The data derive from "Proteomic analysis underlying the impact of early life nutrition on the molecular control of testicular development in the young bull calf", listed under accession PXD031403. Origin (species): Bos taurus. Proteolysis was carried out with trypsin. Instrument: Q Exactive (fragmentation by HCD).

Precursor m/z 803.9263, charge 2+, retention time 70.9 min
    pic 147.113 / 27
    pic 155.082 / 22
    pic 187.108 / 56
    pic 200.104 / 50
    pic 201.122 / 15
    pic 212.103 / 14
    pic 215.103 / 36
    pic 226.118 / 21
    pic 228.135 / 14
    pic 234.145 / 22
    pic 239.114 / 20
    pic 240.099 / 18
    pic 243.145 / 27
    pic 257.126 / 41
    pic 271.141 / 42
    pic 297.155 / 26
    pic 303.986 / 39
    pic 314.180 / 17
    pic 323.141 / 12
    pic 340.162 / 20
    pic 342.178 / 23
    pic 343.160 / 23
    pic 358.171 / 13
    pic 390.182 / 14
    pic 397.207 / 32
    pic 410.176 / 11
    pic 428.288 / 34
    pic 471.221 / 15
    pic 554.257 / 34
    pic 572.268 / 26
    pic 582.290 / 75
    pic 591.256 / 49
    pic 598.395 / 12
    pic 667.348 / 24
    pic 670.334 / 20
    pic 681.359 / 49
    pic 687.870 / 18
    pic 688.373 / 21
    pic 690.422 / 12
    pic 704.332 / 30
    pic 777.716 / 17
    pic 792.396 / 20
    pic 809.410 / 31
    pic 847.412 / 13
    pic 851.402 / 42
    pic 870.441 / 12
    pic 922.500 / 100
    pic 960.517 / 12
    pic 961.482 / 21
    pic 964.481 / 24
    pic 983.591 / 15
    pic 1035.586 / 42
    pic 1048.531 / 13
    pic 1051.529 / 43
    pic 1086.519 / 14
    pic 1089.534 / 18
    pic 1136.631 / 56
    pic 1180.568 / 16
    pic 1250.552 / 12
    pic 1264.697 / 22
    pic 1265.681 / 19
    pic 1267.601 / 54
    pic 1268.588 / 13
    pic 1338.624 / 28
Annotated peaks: 147.113 y1 | 187.108 a2 | 215.103 b2 | 228.135 int. VQ | 234.145 y2 | 257.126 int. QQ | 340.162 int. QQT-H2O | 343.160 b3 | 358.171 int. QQT | 397.207 y3 | 471.221 b4 | 554.257 b5-H2O | 572.268 b5 | 582.290 y5 | 667.348 b6-H2O | 681.359 y6 | 687.870 y12-H2O++ | 688.373 y12-NH3++ | 792.396 y7-NH3 | 809.410 y7 | 922.500 y8 | 1035.586 y9 | 1136.631 y10 | 1264.697 y11
Top candidate: DVQQTILQVGQYSK [0.99]
Modified residues: none | Calculated monoisotopic mass: 1605.8362 Da | Mass error: +1.1 ppm | Share of listed intensity explained: 47% | Bond coverage: 11 of 13 | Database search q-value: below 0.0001 | Measured neutral mass: 1605.838 Da | Order not fixed by the main ion series: D1-V2, G10-Q11
Likely interfering peptide: AGAAASESLFISNHAY, 2+, precursor 804.89. Ions: 200.104 b3 | 271.141 b4 | 342.178 b5 | 591.256 y5 | 704.332 y6 | 851.402 y7 | 1051.529 y9 | 1180.568 y10 | 1267.601 y11